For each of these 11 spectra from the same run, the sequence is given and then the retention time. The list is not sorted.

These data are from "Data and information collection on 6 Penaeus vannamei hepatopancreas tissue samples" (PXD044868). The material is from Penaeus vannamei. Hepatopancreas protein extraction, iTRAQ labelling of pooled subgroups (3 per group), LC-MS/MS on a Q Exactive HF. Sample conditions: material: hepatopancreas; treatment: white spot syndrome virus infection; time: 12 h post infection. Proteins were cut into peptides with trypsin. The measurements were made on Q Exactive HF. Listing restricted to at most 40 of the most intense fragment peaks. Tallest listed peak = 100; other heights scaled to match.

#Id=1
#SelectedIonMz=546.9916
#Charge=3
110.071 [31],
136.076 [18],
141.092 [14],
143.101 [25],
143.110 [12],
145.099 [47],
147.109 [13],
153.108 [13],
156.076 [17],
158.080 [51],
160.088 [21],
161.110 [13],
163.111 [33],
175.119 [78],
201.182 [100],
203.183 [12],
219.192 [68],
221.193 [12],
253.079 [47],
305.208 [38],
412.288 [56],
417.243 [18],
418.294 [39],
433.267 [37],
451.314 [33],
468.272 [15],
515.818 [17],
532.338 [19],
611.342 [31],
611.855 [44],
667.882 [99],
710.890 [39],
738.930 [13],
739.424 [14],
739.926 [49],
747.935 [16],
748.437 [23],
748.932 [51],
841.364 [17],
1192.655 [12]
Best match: (+304.21)-INK(+304.21)EELER
ID confidence: 0.90
Not ruled out: none close
Identified fragments: 175.119 = y1; 417.243 = y3; 418.294 = b1; 532.338 = b2; 611.342 = y7^2; 611.855 = b5^2
Elution time: 28.0 minutes

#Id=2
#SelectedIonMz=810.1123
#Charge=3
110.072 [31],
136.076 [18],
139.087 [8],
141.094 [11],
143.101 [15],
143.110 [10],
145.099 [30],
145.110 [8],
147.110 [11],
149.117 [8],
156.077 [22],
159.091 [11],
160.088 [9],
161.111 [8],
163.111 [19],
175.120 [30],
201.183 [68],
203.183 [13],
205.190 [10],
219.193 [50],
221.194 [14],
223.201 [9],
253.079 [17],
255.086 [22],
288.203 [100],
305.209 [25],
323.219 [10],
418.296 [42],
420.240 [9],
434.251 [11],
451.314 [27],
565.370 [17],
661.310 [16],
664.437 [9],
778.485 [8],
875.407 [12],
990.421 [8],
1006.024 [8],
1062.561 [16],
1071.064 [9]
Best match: (+304.21)-LFVGGIK(+304.21)DDVDEEDLR
ID confidence: 0.99
Not ruled out: none close
Identified fragments: 175.120 = y1; 288.203 = y2; 418.296 = b1; 565.370 = b2; 661.310 = y5; 664.437 = b3; 778.485 = b5; 875.407 = y7; 990.421 = y8; 1006.024 = y15^2; 1062.561 = b14-NH3^2; 1071.064 = b14^2
Elution time: 46.0 minutes

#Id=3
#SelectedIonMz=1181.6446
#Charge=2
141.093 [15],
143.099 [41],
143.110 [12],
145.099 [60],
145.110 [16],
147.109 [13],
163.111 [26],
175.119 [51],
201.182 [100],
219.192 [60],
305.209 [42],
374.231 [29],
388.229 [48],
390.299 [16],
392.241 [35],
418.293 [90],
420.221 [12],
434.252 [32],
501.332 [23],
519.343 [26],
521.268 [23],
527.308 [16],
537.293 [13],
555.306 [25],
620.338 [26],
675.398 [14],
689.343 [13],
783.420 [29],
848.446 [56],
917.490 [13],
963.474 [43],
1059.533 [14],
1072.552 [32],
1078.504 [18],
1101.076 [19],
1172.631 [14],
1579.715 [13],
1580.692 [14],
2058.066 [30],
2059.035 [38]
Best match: (+304.21)-LTWFK(+304.21)DDVEVTSTGR
ID confidence: 0.99
Not ruled out: none close
Identified fragments: 175.119 = y1; 390.299 = a1; 418.293 = b1; 420.221 = y4; 501.332 = b2-H2O; 519.343 = b2; 521.268 = y5; 620.338 = y6; 848.446 = y8; 963.474 = y9; 1078.504 = y10; 1172.631 = p-H2O^2
Elution time: 50.5 minutes

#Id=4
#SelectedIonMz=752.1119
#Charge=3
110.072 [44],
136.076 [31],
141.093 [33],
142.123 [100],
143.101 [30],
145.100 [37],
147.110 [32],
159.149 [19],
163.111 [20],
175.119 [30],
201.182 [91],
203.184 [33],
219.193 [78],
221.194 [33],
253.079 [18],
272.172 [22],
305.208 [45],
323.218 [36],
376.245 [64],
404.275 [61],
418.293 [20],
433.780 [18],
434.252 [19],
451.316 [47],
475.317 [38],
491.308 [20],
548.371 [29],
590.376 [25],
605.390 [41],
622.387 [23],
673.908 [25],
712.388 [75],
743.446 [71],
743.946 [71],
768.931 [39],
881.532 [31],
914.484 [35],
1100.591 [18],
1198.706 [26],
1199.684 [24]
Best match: (+304.21)-EK(+304.21)PEMAELIGPK(+304.21)
ID confidence: 0.99
Not ruled out: none close
Identified fragments: 433.780 = b2^2; 434.252 = b1; 451.316 = y1; 548.371 = y2; 605.390 = y3; 712.388 = b7^2; 768.931 = b8^2
Elution time: 37.7 minutes

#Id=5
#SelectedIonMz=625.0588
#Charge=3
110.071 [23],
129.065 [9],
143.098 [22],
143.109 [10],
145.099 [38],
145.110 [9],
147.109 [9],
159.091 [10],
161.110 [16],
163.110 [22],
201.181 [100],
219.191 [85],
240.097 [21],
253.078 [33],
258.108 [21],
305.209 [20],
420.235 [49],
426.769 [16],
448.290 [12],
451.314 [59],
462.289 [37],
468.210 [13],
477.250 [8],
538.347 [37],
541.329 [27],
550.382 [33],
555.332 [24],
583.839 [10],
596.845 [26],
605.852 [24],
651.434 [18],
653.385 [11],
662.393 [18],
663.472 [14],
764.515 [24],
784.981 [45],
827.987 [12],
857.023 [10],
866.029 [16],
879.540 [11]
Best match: (+304.21)-DK(+304.21)AWTIVK(+304.21)
ID confidence: 0.99
Not ruled out: none close
Identified fragments: 159.091 = immonium W; 305.209 = cleaved tag; 420.235 = b1; 426.769 = b2^2; 451.314 = y1; 462.289 = b3^2; 550.382 = y2; 555.332 = b4^2; 596.845 = b5-H2O^2; 605.852 = b5^2; 653.385 = b6-H2O^2; 662.393 = b6^2; 663.472 = y3; 764.515 = y4
Elution time: 35.3 minutes

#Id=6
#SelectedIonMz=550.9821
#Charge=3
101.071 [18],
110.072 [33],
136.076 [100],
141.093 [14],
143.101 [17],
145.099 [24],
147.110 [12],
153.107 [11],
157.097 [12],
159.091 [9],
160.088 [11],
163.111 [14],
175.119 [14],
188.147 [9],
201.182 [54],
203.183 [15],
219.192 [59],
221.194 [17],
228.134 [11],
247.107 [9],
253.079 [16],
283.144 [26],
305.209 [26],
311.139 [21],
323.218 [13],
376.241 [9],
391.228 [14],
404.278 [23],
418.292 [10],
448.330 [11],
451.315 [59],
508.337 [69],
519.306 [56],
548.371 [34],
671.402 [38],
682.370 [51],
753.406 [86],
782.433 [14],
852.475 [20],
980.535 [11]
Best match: (+304.21)-VDYAVQYGK(+304.21)
ID confidence: 0.99
Not ruled out: none close
Identified fragments: 101.071 = immonium Q; 136.076 = immonium Y; 228.134 = internal VQ; 305.209 = cleaved tag; 404.278 = b1; 451.315 = y1; 508.337 = y2; 519.306 = b2; 671.402 = y3; 682.370 = b3; 753.406 = b4; 782.433 = y4-NH3; 852.475 = b5; 980.535 = b6
Elution time: 34.7 minutes

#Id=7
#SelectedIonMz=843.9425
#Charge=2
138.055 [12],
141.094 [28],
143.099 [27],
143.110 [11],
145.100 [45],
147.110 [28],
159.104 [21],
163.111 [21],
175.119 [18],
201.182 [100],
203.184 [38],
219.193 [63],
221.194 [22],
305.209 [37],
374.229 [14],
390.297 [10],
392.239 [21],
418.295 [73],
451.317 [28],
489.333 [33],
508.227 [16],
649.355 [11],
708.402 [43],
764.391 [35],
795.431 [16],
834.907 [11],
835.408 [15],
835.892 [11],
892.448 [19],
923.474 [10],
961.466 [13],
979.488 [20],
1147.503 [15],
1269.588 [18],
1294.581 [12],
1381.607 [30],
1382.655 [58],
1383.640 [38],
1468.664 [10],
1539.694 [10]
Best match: (+304.21)-LAC(+57.02)DQSPC(+57.02)K(+304.21)
ID confidence: 0.99
Not ruled out: none close
Identified fragments: 390.297 = a1; 418.295 = b1; 451.317 = y1; 489.333 = b2; 649.355 = b3; 708.402 = y3; 764.391 = b4; 795.431 = y4; 892.448 = b5; 961.466 = b6-H2O; 979.488 = b6; 1269.588 = y8
Elution time: 24.7 minutes

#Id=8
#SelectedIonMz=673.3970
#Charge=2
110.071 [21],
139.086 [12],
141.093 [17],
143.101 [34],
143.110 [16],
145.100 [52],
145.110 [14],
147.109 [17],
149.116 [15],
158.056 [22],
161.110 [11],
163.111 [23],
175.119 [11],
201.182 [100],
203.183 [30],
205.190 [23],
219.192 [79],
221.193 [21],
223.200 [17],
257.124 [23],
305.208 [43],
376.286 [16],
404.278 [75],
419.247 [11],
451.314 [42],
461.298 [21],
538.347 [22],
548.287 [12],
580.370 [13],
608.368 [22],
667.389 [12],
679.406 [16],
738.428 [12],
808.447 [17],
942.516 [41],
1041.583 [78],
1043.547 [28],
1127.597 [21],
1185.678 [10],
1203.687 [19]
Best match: (+304.21)-VGFAESK(+304.21)
ID confidence: 0.99
Not ruled out: none close
Identified fragments: 305.208 = cleaved tag; 376.286 = a1; 404.278 = b1; 451.314 = y1; 461.298 = b2; 538.347 = y2; 580.370 = a3; 608.368 = b3; 667.389 = y3; 679.406 = b4; 738.428 = y4; 808.447 = b5; 942.516 = y6
Elution time: 29.6 minutes

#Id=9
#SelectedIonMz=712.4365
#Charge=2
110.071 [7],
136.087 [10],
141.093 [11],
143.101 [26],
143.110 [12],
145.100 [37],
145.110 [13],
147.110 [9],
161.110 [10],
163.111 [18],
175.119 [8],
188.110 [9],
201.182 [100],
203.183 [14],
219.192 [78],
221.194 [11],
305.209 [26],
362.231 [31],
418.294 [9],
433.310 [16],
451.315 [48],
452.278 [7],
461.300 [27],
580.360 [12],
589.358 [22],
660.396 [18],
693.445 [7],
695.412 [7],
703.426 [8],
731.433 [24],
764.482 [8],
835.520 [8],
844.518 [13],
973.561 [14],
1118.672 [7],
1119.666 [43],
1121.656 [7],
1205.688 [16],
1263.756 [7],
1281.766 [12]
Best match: (+304.21)-GVQAALEK(+304.21)
ID confidence: 0.99
Not ruled out: none close
Identified fragments: 362.231 = b1; 433.310 = a2; 451.315 = y1; 461.300 = b2; 580.360 = y2; 589.358 = b3; 660.396 = b4; 693.445 = y3; 703.426 = p-H2O^2; 731.433 = b5; 764.482 = y4; 835.520 = y5; 844.518 = b6; 973.561 = b7
Elution time: 30.0 minutes

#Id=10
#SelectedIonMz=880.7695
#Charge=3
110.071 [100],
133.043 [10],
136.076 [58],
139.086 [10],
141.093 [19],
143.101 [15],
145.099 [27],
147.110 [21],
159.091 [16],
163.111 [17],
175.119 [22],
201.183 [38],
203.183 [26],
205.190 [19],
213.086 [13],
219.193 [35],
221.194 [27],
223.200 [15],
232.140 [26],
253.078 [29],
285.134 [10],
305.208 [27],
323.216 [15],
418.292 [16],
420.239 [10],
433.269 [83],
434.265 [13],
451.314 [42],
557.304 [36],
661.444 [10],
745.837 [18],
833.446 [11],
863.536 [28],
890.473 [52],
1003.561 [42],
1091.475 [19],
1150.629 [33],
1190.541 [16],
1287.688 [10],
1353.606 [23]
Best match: (+304.21)-QPSEDDDVYHFIGYIPVEGR
ID confidence: 0.99
Not ruled out: none close
Identified fragments: 110.071 = immonium H; 136.076 = immonium Y; 175.119 = y1; 232.140 = y2; 285.134 = internal HF; 433.269 = b1; 557.304 = y5; 745.837 = b10^2; 833.446 = y7; 890.473 = y8; 1003.561 = y9; 1091.475 = b7; 1150.629 = y10; 1190.541 = b8; 1287.688 = y11; 1353.606 = b9
Elution time: 50.5 minutes

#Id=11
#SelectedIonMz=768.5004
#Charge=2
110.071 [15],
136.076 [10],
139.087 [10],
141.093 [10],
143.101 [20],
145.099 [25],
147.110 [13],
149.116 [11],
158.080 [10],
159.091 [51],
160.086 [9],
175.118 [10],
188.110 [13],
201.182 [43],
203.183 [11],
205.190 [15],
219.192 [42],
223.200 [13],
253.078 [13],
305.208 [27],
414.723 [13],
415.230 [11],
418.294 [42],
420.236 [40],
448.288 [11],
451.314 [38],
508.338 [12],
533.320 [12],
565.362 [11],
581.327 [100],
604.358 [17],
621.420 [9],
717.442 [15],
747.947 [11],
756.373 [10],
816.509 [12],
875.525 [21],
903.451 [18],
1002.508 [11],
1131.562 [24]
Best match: (+304.21)-DIALVVLGK(+304.21)
ID confidence: 0.99
Not ruled out: none close
Identified fragments: 420.236 = b1; 451.314 = y1; 508.338 = y2; 533.320 = b2; 604.358 = b3; 621.420 = y3; 717.442 = b4; 816.509 = b5
Elution time: 51.3 minutes